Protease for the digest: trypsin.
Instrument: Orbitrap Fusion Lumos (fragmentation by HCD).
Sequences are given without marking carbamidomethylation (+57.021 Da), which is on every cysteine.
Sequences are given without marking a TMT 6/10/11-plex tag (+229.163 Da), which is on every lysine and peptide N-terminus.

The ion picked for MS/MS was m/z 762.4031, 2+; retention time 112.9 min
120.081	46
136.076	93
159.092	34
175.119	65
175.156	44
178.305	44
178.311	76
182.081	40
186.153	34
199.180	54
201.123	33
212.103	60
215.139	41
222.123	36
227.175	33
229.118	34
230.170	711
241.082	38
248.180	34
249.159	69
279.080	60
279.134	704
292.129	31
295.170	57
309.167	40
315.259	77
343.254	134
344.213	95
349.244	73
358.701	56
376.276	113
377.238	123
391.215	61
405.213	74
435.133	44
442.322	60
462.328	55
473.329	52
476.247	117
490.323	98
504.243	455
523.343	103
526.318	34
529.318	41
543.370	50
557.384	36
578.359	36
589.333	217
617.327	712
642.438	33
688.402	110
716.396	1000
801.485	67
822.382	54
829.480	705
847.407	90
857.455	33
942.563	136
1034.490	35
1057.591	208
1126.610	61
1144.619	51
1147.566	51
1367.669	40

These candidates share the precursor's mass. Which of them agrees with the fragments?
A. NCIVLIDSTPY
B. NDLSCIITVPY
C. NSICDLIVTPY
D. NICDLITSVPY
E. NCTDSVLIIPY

A
Ion matches (b and y): 10 for A, 3 for B, 4 for C, 4 for D and 4 for E.

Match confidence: very strong
Fragment ions:
  136.076 Y immonium
  182.081 y1
  199.180 int(LI-CO)
  201.123 int(ID-CO)
  227.175 int(LI)
  229.118 int(ID)
  230.170 intact tag
  279.134 y2
  344.213 b1
  476.247 a2
  504.243 b2
  589.333 a3
  617.327 b3
  688.402 a4
  716.396 b4
  801.485 a5
  829.480 b5
  942.563 b6
  1057.591 b7
  1126.610 b8-H2O
  1144.619 b8